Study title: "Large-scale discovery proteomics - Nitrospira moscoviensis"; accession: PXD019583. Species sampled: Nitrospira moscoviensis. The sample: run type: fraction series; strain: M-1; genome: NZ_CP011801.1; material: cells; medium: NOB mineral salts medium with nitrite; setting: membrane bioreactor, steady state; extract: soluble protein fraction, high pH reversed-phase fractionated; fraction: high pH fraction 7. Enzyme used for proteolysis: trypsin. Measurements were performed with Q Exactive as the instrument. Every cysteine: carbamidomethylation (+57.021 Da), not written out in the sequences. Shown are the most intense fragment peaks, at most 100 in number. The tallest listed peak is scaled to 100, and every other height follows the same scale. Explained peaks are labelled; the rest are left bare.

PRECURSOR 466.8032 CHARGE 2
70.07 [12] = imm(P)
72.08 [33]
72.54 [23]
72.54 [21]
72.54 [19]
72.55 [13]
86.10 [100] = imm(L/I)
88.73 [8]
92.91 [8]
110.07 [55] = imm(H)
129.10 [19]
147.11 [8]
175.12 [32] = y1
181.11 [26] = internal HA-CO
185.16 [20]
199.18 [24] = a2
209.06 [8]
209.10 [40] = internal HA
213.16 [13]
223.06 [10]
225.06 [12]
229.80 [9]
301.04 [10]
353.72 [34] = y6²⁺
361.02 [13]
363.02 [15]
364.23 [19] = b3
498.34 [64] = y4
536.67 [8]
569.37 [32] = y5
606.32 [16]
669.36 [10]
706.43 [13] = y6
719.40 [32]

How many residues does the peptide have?
Its length is 8 residues.

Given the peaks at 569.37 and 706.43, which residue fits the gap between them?
The spacing of 137.06 matches histidine (H), whose residue mass is 137.06.

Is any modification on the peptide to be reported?
No reportable modification.

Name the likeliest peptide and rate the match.
1. ILHAPILR (prob. 95%)

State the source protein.
Methionyl-tRNA formyltransferase (fmt, A0A0K2G7B3), residues 85 to 92.

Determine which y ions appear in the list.
y1, y4, y5 and y6.

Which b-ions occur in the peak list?
b3.